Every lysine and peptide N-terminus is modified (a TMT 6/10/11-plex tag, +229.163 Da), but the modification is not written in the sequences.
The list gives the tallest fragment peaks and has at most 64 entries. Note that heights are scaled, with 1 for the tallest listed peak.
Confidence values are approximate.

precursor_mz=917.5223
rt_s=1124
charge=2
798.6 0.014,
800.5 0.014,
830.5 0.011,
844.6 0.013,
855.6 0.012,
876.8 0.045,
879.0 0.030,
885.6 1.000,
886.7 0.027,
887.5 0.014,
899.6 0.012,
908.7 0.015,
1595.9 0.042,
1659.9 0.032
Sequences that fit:
1. QKEM[+15.9949]LQAQLDR: 60%
2. other: 40%
Fragment ions:
- b3, 844.6
- b10, 1659.9

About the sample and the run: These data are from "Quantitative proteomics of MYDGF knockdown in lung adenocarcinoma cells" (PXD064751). Biological source: Homo sapiens. Digested with trypsin. MS instrument: Orbitrap Fusion Lumos | fragmentation: CID. Fragment tolerance: 0.5 m/z.